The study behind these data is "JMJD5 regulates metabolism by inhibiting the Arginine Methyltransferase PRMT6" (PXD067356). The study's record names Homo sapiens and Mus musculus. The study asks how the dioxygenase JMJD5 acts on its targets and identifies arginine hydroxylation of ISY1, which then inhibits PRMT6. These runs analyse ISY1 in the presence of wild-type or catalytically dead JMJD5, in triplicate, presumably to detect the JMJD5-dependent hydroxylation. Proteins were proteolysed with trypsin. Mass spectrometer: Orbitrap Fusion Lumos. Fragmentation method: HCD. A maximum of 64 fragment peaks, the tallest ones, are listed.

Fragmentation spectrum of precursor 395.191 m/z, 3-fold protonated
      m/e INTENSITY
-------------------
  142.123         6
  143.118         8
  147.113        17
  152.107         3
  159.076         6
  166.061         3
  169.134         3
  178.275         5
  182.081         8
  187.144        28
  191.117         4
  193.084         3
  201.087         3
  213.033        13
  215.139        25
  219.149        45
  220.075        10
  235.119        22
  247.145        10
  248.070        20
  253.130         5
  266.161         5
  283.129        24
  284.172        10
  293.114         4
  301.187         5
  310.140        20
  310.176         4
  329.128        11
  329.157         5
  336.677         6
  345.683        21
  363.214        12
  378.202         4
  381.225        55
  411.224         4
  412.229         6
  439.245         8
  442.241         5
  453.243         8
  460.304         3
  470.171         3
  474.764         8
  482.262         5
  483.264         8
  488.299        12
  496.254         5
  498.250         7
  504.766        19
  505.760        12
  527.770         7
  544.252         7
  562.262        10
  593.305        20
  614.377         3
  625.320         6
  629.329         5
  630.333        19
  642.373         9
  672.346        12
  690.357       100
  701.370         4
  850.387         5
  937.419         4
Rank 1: FVSC[Carbamidomethyl]PPDPHK [0.99]
Modified residues: carbamidomethylation on C4
Calculated mass: 1182.5492 Da
Share of listed intensity explained: 55%
Backbone bonds with an ion: 8 of 9
Measured neutral mass: 1182.551 Da
Residues whose order the peaks leave open: F1-V2
Peaks accounted for:
690.357: y6
381.225: y3
219.149: a2
235.119: int. PH
345.683: y6^2+
593.305: y5
310.140: int. PPD
248.070: int. SC[Carbamidomethyl]
147.113: y1
672.346: y6-H2O
363.214: y3-H2O
220.075: int. SC[Carbamidomethyl]-CO
247.145: b2
284.172: y2
544.252: int. PPDPH
336.677: y6-H2O^2+
850.387: y7
496.254: y4
266.161: y2-H2O
191.117: y3^2+
937.419: y8
470.171: int. C[Carbamidomethyl]PPD